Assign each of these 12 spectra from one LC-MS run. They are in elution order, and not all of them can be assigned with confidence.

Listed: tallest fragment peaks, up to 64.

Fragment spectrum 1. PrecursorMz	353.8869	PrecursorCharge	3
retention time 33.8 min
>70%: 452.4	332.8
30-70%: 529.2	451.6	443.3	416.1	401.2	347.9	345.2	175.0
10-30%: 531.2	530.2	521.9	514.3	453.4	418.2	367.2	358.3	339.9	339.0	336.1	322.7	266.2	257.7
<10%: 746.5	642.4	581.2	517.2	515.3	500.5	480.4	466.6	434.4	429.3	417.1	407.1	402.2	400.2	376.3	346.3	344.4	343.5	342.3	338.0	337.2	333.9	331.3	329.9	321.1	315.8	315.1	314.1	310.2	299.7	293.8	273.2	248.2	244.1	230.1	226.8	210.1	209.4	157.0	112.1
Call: (+229.16)-DALLSRR (confident)
PTMs: a TMT 6/10/11-plex tag on the N-terminus
Theoretical neutral mass: 1058.6399 Da
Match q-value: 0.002
Source protein: Spectrin alpha chain, non-erythrocytic 1 (Sptan1, P16546)
Ions assigned: 529.2 -> b3+ | 345.2 -> b1+ | 443.3 -> b6++ | 347.9 -> precursor-H2O+++ | 416.1 -> b2+ | 175.0 -> y1+ | 358.3 -> y6++ | 514.3 -> y4-NH3+ | 418.2 -> y3+ | 266.2 -> y4++ | 530.2 -> b3+ iso1 | 322.7 -> y5++ | 434.4 -> b6-H2O++ | 642.4 -> b4+ | 515.3 -> y4-NH3+ iso1 | 417.1 -> b2+ iso1 | 400.2 -> y3-H2O+ | 331.3 -> y2+

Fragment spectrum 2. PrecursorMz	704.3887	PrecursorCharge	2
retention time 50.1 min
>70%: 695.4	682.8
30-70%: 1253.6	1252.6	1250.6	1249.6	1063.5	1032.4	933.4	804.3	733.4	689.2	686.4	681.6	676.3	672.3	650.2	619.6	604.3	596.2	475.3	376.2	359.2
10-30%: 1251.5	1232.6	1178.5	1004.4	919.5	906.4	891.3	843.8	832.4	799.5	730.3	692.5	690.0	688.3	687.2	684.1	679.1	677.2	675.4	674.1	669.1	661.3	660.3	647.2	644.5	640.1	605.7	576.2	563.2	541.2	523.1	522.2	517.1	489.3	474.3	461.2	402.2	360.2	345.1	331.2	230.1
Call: (+229.16)-DGSSVEEVK(+229.16) (confident)
PTMs: a TMT 6/10/11-plex tag on the N-terminus and a TMT 6/10/11-plex tag on K9
Theoretical neutral mass: 1406.7659 Da
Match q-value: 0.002
Source protein: Nuclear autoantigenic sperm protein (Nasp, Q99MD9)
Ions assigned: 695.4 -> precursor-H2O++ | 376.2 -> y1+ | 475.3 -> y2+ | 933.4 -> b7+ | 604.3 -> y3+ | 1063.5 -> y8+ | 733.4 -> y4+ | 1032.4 -> b8+ | 804.3 -> b6+ | 345.1 -> b1+ | 675.4 -> b5+ | 576.2 -> b4+ | 489.3 -> b3+ | 832.4 -> y5+ | 919.5 -> y6+ | 461.2 -> a3+ | 402.2 -> b2+

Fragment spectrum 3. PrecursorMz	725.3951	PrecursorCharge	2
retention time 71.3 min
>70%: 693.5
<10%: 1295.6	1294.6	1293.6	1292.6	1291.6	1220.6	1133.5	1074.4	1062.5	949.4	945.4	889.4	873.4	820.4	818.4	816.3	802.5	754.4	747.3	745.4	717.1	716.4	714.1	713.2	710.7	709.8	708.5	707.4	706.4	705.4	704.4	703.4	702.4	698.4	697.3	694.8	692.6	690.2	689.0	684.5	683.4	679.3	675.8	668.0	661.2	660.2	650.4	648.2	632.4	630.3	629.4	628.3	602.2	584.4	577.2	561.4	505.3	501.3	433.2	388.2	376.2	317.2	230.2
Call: (+229.16)-SALEDAEEK(+229.16) (confident)
PTMs: a TMT 6/10/11-plex tag on the N-terminus and a TMT 6/10/11-plex tag on K9
Theoretical neutral mass: 1448.7764 Da
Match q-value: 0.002
Source protein: Nesprin-2 (Syne2, Q6ZWQ0)
Ions assigned: 716.4 -> precursor-H2O++ | 705.4 -> y4+ | 745.4 -> b5+ | 376.2 -> y1+ | 945.4 -> b7+ | 505.3 -> y2+ | 1074.4 -> b8+ | 630.3 -> b4+ | 949.4 -> y6+ | 820.4 -> y5+ | 706.4 -> y4+ iso1

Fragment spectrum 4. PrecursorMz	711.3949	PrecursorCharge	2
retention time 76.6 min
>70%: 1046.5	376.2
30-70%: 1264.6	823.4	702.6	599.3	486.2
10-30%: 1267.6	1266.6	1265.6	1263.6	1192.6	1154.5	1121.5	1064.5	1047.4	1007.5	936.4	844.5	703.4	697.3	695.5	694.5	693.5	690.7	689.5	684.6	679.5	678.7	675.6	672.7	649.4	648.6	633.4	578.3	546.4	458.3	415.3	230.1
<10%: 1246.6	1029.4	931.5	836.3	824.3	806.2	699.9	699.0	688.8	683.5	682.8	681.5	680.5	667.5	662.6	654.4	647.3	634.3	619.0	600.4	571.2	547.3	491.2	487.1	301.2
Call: (+229.16)-ANAINMSDK(+229.16) (confident)
PTMs: a TMT 6/10/11-plex tag on the N-terminus and a TMT 6/10/11-plex tag on K9
Theoretical neutral mass: 1420.7750 Da
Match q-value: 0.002
Source protein: Nebulin (Neb, A0A571BF58)
Ions assigned: 1046.5 -> b8+ | 376.2 -> y1+ | 702.6 -> precursor-H2O++ | 823.4 -> y5+ | 599.3 -> b4+ | 486.2 -> b3+ | 1121.5 -> y8+ | 936.4 -> y6+ | 1047.4 -> b8+ iso1 | 578.3 -> y3+ | 844.5 -> b6+ | 415.3 -> b2+ | 1007.5 -> y7+ | 458.3 -> a3+ | 301.2 -> b1+ | 824.3 -> y5+ iso1 | 931.5 -> b7+ | 1029.4 -> b8-NH3+ | 491.2 -> y2+ | 600.4 -> b4+ iso1 | 487.1 -> b3+ iso1

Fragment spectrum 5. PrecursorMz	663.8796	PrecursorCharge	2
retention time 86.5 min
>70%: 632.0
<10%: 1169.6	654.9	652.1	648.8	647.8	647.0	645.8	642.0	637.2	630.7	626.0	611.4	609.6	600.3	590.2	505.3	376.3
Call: (+229.16)-GAM(+15.99)TMLTK(+229.16) (leaning); or (+229.16)-GAMTM(+15.99)LTK(+229.16) (doubtful)
Too few site-determining ions to place the modification firmly.
Source protein: Carbonyl reductase [NADPH] 2 (Cbr2, P08074)
Ions assigned (first sequence): 654.9 -> precursor-H2O++ | 376.3 -> y1+

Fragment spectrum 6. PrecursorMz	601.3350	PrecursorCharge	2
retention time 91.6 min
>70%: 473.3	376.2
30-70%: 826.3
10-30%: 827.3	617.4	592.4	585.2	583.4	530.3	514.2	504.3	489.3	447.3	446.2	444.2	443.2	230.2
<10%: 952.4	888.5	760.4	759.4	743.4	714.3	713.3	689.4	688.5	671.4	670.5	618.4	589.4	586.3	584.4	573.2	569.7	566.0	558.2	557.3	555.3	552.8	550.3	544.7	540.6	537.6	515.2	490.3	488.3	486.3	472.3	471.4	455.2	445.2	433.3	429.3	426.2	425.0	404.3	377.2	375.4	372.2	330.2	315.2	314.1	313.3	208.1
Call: (+42.01)-AEAEAAQLK(+229.16) (confident)
PTMs: acetylation on the N-terminus and a TMT 6/10/11-plex tag on K9
Theoretical neutral mass: 1200.6553 Da
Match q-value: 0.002
Source protein: Protein unc-45 homolog B (Unc45b, Q8CGY6)
Ions assigned: 376.2 -> y1+ | 826.3 -> b8+ | 443.2 -> b4+ | 489.3 -> y2+ | 585.2 -> b6+ | 514.2 -> b5+ | 617.4 -> y3+ | 827.3 -> b8+ iso1 | 592.4 -> precursor-H2O++ | 586.3 -> b6+ iso1 | 688.5 -> y4+ | 713.3 -> b7+ | 377.2 -> y1+ iso1 | 759.4 -> y5+ | 490.3 -> y2+ iso1 | 515.2 -> b5+ iso1 | 544.7 -> y8++ | 314.1 -> b3+ | 689.4 -> y4+ iso1 | 472.3 -> y2-NH3+ | 618.4 -> y3+ iso1 | 760.4 -> y5+ iso1 | 714.3 -> b7+ iso1

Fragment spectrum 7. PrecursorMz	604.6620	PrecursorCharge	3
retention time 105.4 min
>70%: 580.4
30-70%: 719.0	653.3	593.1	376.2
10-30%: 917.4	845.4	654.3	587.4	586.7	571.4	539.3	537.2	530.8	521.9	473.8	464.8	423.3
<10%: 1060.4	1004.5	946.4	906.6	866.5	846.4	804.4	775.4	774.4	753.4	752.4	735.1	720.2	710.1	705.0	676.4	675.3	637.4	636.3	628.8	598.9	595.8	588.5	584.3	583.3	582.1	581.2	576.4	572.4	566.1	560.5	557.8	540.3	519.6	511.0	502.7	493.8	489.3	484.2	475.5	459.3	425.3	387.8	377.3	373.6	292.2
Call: (+229.16)-MAQDVATNVNYK(+229.16) (confident)
PTMs: a TMT 6/10/11-plex tag on the N-terminus and a TMT 6/10/11-plex tag on K12
Theoretical neutral mass: 1810.9653 Da
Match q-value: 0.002
Source protein: Nebulin (Neb, A0A571BF58)
Ions assigned: 580.4 -> b9++ | 653.3 -> y3+ | 719.0 -> b11++ | 376.2 -> y1+ | 539.3 -> y2+ | 521.9 -> b8-H2O++ | 464.8 -> b7-H2O++ | 423.3 -> b6++ | 654.3 -> y3+ iso1 | 571.4 -> b9-H2O++ | 473.8 -> b7++ | 845.4 -> b6+ | 530.8 -> b8++ | 628.8 -> b10-H2O++ or b10-NH3++ | 774.4 -> b5+ | 387.8 -> b5++ | 636.3 -> y3-NH3+ | 752.4 -> y4+ | 484.2 -> y6++ | 675.3 -> b4+ | 540.3 -> y2+ iso1 | 866.5 -> y5+ | 377.3 -> y1+ iso1 | 846.4 -> b6+ iso1 | 946.4 -> b7+ | 1060.4 -> b8+ | 775.4 -> b5+ iso1 | 753.4 -> y4+ iso1 | 676.4 -> b4+ iso1

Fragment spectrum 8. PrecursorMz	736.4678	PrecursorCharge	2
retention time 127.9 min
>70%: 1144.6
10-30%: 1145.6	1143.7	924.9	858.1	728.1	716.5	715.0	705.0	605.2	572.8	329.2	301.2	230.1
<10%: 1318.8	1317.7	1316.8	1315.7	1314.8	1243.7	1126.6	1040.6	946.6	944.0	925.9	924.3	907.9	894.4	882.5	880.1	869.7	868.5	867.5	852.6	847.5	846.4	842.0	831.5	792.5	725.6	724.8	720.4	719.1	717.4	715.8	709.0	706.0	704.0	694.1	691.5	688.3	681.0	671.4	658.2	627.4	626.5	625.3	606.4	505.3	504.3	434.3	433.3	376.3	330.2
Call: (+229.16)-VPTVLQTAGK(+229.16) (confident)
PTMs: a TMT 6/10/11-plex tag on the N-terminus and a TMT 6/10/11-plex tag on K10
Theoretical neutral mass: 1470.9176 Da
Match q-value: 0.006
Source protein: Retinol-binding protein 3 (Rbp3, P49194)
Ions assigned: 329.2 -> b1+ | 1143.7 -> y9+ | 301.2 -> a1+ | 572.8 -> y9++ | 605.2 -> y4+ | 846.4 -> y6+ | 376.3 -> y1+ | 433.3 -> y2+ | 606.4 -> y4+ iso1 | 626.5 -> b4+ | 504.3 -> y3+ | 1126.6 -> y9-NH3+ | 867.5 -> b6+

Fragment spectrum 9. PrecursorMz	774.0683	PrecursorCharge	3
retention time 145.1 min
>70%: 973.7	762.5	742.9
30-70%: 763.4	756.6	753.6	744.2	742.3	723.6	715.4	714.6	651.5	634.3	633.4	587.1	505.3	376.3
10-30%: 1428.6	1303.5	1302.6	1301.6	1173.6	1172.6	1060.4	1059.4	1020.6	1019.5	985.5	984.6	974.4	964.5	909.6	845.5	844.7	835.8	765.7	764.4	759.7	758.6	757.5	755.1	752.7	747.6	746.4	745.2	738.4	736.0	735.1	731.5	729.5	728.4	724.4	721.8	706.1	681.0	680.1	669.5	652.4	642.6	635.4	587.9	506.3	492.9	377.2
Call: (+229.16)-LEQQTDDLEGSLEQEK(+229.16) (confident)
PTMs: a TMT 6/10/11-plex tag on the N-terminus and a TMT 6/10/11-plex tag on K16
Theoretical neutral mass: 2319.1847 Da
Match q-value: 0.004
Source protein: Myosin, heavy polypeptide 13, skeletal muscle (Myh13, B1AR69)
Ions assigned: 762.5 -> y4+ | 505.3 -> y2+ | 376.3 -> y1+ | 633.4 -> y3+ | 714.6 -> b11-H2O++ | 763.4 -> y4+ iso1 | 587.1 -> b8++ | 651.5 -> b9++ | 723.6 -> b11++ | 844.7 -> b13++ | 746.4 -> y11++ | 506.3 -> y2+ iso1 | 680.1 -> b10++ or y10-H2O++ | 1059.4 -> b7+ | 1172.6 -> b8+ | 1301.6 -> b9+ | 377.2 -> y1+ iso1 | 728.4 -> b4+ | 1019.5 -> y7+

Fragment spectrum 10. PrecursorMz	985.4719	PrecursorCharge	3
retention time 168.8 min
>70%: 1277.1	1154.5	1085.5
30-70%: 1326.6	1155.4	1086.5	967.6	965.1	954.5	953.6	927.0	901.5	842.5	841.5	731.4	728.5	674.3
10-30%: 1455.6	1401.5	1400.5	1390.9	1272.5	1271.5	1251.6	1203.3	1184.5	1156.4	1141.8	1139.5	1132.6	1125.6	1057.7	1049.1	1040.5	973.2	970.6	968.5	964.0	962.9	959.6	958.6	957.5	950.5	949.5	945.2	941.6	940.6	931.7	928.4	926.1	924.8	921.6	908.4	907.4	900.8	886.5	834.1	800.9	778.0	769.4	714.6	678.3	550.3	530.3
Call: (+229.16)-SQTQGPPDNPGFVESVDEYQFVER (confident)
PTMs: a TMT 6/10/11-plex tag on the N-terminus
Theoretical neutral mass: 2953.3933 Da
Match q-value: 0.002
Source protein: Large ribosomal subunit protein mL49 (Mrpl49, Q9CQ40)
Ions assigned: 1154.5 -> b9+ | 1277.1 -> b21++ | 1085.5 -> y8+ | 1326.6 -> b22++ | 1155.4 -> b9+ iso1 | 842.5 -> b14++ | 728.5 -> b12++ | 1086.5 -> y8+ iso1 | 731.4 -> b5+ | 841.5 -> y6+ | 674.3 -> b4+ | 550.3 -> y4+ | 778.0 -> b13++ | 1271.5 -> y10+ | 1139.5 -> b19++ | 1400.5 -> y11+ | 1401.5 -> y11+ iso1 | 678.3 -> y5+ | 1203.3 -> b20++ | 970.6 -> y7+ | 900.8 -> y15++ | 1390.9 -> b23++ | 1184.5 -> y9+ | 1057.7 -> b18++ | 1251.6 -> b10+ | 1272.5 -> y10+ iso1 | 1040.5 -> b8+ | 1455.6 -> b12+

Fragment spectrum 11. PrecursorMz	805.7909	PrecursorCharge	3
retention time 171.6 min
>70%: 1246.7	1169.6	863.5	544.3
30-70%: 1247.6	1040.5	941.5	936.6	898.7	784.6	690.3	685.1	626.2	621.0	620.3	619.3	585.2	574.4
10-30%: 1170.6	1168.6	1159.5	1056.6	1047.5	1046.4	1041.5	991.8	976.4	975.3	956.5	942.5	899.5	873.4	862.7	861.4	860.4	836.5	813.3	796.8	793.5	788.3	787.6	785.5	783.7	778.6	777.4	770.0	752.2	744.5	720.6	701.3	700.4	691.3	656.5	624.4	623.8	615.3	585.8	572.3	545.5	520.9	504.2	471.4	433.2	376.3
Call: (+229.16)-IITVSSM(+15.99)LGVPAQEEAPAK(+229.16) (confident)
PTMs: a TMT 6/10/11-plex tag on the N-terminus, oxidation on M7 and a TMT 6/10/11-plex tag on K19
Theoretical neutral mass: 2414.3496 Da
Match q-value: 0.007
Source protein: Thiamine-triphosphatase (Thtpa, Q8JZL3)
Ions assigned: 1246.7 -> b10+ | 544.3 -> y3+ | 1169.6 -> y9+ | 585.2 -> y9++ | 1247.6 -> b10+ iso1 | 574.4 -> b9++ | 936.6 -> b16++ | 623.8 -> b10++ | 1170.6 -> y9+ iso1 | 545.5 -> y3+ iso1 | 615.3 -> y4+ | 873.4 -> y6+ | 836.5 -> b14++ | 656.5 -> b4+ | 744.5 -> y5+ | 793.5 -> y13++ | 376.3 -> y1+

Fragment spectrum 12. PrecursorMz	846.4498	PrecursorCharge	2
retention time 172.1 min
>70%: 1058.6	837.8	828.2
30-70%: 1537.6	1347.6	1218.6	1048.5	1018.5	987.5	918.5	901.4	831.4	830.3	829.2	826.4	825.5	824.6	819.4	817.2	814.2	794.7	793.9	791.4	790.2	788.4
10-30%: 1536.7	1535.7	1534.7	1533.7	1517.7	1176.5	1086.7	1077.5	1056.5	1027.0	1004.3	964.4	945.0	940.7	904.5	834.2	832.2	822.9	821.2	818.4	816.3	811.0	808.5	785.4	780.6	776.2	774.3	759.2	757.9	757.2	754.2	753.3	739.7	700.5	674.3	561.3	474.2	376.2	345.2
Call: (+229.16)-DESLNIFQNLNR (confident)
PTMs: a TMT 6/10/11-plex tag on the N-terminus
Theoretical neutral mass: 1690.8841 Da
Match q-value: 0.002
Source protein: Rod cGMP-specific 3',5'-cyclic phosphodiesterase subunit alpha (Pde6a, P27664)
Ions assigned: 901.4 -> b6+ | 788.4 -> b5+ | 1218.6 -> y10+ | 1347.6 -> y11+ | 1018.5 -> y8+ | 1048.5 -> b7+ | 791.4 -> y6+ | 1517.7 -> b11+ | 1176.5 -> b8+ | 345.2 -> b1+ | 904.5 -> y7+ | 474.2 -> b2+ | 561.3 -> b3+ | 774.3 -> y6-NH3+ | 674.3 -> b4+

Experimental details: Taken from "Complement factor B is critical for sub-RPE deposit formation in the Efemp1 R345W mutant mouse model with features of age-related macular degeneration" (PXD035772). This one is from Mus musculus. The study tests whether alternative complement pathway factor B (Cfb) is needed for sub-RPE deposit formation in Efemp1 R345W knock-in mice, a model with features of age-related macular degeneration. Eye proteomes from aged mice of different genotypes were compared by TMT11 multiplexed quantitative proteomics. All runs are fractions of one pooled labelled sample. Proteolysis was carried out with trypsin. These are CID spectra acquired on Orbitrap Fusion Lumos. The fragment scans are low resolution (about ±0.5 m/z).